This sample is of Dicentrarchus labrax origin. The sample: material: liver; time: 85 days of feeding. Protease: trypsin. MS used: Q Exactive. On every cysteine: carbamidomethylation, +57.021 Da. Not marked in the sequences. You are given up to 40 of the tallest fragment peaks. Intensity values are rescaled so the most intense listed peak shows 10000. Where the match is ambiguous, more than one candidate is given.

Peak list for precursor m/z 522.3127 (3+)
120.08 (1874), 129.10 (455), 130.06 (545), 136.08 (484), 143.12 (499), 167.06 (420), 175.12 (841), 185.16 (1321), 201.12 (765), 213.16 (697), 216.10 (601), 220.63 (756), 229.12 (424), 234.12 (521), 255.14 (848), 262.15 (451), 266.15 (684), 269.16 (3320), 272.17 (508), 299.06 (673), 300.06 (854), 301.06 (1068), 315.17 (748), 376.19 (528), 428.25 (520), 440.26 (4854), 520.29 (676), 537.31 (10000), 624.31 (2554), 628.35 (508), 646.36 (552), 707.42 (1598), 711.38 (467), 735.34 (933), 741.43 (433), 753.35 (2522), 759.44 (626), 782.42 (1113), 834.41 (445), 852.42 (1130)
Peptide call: VLGQFTLVGIPPAPR, 99%
PTMs: none; Elemental formula: C74H121N19O18; Error: +1.6 ppm; Bonds covered: 8 of 14; Measured neutral mass: 1563.916 Da
Ions assigned: 175.12 y1; 272.17 y2; 440.26 y4; 220.63 y4 2+; 537.31 y5; 269.16 y5 2+; 707.42 y7; 213.16 b2; 646.36 b6; 759.44 b7; 255.14 y2-NH3; 520.29 y5-NH3; 628.35 b6-H2O; 741.43 b7-H2O; 185.16 a2; 266.15 internal PPA; 120.08 immonium F
Another precursor seems to contribute: NTVLSTVVETFNSR (3+), giving 216.10 b2; 262.15 y2; 315.17 b3; 376.19 y3; 428.25 b4; 624.31 y5; 753.35 y6; 852.42 y7